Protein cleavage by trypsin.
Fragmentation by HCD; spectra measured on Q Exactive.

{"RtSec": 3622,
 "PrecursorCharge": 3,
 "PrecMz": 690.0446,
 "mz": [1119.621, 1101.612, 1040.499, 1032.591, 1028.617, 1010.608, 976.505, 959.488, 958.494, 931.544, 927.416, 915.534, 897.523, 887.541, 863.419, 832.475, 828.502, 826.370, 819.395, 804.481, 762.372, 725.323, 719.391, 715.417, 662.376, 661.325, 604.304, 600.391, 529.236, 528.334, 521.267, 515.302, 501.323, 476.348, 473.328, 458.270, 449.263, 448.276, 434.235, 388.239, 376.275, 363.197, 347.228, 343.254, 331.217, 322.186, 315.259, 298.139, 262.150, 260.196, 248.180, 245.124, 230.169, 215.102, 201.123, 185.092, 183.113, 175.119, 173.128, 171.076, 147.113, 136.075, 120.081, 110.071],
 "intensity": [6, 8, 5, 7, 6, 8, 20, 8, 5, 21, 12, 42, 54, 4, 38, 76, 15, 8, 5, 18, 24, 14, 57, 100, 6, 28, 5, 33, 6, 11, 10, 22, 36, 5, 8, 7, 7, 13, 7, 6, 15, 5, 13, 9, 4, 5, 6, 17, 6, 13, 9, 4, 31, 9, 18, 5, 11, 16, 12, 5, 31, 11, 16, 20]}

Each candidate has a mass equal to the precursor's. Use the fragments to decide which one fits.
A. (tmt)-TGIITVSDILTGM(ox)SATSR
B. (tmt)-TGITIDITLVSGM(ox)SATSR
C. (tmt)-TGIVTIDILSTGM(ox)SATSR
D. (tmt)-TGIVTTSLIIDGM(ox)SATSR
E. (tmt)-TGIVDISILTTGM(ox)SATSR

Candidate E. b and y ions with a match: 10 for A, 9 for B, 11 for C, 10 for D and 17 for E.

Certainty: firm, 99%
Interpreted peaks: 175.119 (y1), 230.169 (tag ion), 245.124 (y2-NH3), 262.150 (y2), 331.217 (b1), 363.197 (y3), 388.239 (b2), 434.235 (y4), 473.328 (a3), 501.323 (b3), 521.267 (y5), 600.391 (b4), 604.304 (y6-CH4SO), 661.325 (y7-CH4SO), 715.417 (b5), 725.323 (y7), 762.372 (y8-CH4SO), 826.370 (y8), 828.502 (b6), 863.419 (y9-CH4SO), 887.541 (a7), 897.523 (b7-H2O), 915.534 (b7), 927.416 (y9), 976.505 (y10-CH4SO), 1010.608 (b8-H2O), 1028.617 (b8), 1040.499 (y10)